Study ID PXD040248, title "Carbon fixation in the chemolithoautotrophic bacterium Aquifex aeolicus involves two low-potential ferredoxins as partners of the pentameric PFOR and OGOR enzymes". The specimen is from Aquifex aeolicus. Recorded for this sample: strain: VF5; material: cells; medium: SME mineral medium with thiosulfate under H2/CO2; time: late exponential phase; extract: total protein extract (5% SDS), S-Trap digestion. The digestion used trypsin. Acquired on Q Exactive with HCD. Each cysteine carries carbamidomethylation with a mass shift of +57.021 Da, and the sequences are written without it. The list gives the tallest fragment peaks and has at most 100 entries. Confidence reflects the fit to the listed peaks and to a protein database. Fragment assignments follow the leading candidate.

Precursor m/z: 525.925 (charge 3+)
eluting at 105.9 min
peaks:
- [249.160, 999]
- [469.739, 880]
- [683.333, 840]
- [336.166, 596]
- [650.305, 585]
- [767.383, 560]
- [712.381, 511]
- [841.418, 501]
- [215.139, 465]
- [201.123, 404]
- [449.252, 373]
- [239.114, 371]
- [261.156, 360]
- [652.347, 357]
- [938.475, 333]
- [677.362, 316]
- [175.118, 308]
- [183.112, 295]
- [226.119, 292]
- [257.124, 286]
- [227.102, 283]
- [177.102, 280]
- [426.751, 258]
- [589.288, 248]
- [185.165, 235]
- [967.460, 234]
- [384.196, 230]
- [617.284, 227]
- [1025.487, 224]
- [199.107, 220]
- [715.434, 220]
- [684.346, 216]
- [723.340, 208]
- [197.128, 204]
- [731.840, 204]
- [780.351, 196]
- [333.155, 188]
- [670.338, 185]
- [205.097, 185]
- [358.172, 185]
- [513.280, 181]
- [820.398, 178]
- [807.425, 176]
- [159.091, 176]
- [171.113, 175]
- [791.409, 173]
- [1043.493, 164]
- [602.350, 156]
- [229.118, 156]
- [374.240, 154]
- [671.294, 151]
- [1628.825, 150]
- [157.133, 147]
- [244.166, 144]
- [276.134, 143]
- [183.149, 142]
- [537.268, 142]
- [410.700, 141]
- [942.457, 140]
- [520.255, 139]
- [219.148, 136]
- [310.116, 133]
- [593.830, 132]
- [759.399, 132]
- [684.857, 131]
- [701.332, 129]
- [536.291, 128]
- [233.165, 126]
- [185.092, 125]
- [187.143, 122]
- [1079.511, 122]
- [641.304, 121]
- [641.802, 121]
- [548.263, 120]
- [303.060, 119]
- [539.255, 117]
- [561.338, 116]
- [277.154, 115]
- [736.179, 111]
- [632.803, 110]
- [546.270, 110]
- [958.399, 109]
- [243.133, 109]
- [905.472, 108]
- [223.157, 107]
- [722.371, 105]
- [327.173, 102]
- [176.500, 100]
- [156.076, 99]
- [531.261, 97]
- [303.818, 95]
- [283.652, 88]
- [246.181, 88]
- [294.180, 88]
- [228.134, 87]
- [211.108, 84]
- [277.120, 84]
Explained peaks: 239.114 y2-H2O | 249.160 a2 | 257.124 y2 | 277.154 b2 | 333.155 internal GFQ | 358.172 y3 | 410.700 y7++ | 539.255 y9-H2O++ | 548.263 y9++ | 641.304 y11-H2O++ | 641.802 y11-H2O++ iso1 | 650.305 y11++ | 683.333 y6 | 731.840 y12++ | 820.398 y7 | 967.460 y8
Proposed sequence: IYGFQFHPEVTHT
Confidence: 0.99
Mods: none
Molecular formula: C75H102N18O20
Matched intensity: 23%
Backbone bonds with an ion: 8 of 12
Protein: GMP synthase [glutamine-hydrolyzing] (guaA, O66601)
Residues: 163-175
Organism: Aquifex aeolicus
Order taken from the database: G3-F4, P8-V10, H12-T13